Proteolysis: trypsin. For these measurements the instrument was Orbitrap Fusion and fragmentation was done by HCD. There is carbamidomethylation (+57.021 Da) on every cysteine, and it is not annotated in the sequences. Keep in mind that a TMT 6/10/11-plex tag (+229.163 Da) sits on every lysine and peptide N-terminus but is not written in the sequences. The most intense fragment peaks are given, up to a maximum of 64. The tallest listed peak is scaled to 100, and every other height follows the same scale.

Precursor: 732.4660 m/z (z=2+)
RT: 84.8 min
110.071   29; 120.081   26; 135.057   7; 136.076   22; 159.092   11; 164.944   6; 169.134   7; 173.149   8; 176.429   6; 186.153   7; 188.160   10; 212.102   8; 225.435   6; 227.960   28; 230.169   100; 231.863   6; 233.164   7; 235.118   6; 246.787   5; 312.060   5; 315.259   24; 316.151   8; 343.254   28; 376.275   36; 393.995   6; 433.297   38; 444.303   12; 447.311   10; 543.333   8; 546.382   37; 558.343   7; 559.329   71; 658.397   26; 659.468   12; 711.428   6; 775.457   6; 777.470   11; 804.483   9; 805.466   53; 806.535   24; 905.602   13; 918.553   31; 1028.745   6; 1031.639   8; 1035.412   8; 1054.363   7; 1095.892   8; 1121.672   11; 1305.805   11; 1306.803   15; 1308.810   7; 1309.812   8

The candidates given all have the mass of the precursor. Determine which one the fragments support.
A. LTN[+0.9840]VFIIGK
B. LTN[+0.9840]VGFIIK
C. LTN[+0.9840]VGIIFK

LTN[+0.9840]VFIIGK, choice A.

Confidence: 0.99
Explained peaks: 120.081 [imm. F], 230.169 [cleaved tag], 315.259 [a1], 316.151 [TN[+0.9840]V internal], 343.254 [b1], 376.275 [y1], 433.297 [y2], 444.303 [b2], 546.382 [y3], 559.329 [b3], 658.397 [b4], 659.468 [y4], 777.470 [a5], 805.466 [b5], 806.535 [y5], 905.602 [y6], 918.553 [b6], 1031.639 [b7], 1121.672 [y8]